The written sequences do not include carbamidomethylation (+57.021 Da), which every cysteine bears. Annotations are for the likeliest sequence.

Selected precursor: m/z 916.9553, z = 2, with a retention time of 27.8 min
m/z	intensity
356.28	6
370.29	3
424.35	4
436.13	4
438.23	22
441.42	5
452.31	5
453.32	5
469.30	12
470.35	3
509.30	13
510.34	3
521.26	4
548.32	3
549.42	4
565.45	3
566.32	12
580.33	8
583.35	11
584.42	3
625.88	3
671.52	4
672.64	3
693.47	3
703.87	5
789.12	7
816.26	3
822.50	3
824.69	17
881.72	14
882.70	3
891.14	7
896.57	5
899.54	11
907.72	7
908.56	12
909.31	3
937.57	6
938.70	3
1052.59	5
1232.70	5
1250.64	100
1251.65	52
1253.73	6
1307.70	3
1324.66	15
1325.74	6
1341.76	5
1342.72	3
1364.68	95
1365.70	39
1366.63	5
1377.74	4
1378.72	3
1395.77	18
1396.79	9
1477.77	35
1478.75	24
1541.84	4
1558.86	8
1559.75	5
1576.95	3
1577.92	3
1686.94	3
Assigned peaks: 438.23 y3 | 509.30 y4 | 580.33 y5 | 693.47 y6 | 822.50 y7 | 937.57 y8 | 1052.59 y9 | 1250.64 y11 | 625.88 y11^2 | 1364.68 y12 | 1477.77 y13 | 1576.95 y14 | 789.12 y14^2 | 824.69 y15^2 | 356.28 b4 | 469.30 b5 | 583.35 b6 | 896.57 b9 | 1253.73 b12 | 1324.66 b13 | 1395.77 b14 | 1686.94 b16 | 1232.70 y11-H2O | 452.31 b5-NH3 | 565.45 b6-H2O | 566.32 b6-NH3 | 1307.70 b13-NH3 | 1377.74 b14-H2O | 1541.84 b15-NH3 | 441.42 a5 | 470.35 b5 isotope | 510.34 y4 isotope | 584.42 b6 isotope | 938.70 y8 isotope | 1251.65 y11 isotope | 1325.74 b13 isotope | 1365.70 y12 isotope | 1396.79 b14 isotope | 1478.75 y13 isotope | 1577.92 y14 isotope
First choice: GQAVINPTDDELAAYQK
How sure: 99%
Next best: none
PTMs: none
Calculated monoisotopic mass: 1831.8952 Da
Bond coverage: 13 of 16
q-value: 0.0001
Observed mass: 1831.896 Da

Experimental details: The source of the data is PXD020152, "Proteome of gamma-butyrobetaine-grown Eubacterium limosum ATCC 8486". Organism(s): Eubacterium limosum. Experimental condition: strain: ATCC 8486; genome: CP019962.1; material: cells; treatment: gamma-butyrobetaine as growth substrate; dose: 50 mM; medium: defined anaerobic low salt medium. The protein sample was treated with trypsin for digestion. The instrument in this experiment was Orbitrap Fusion. Fragments were measured at unit resolution, so match them within 0.5 m/z.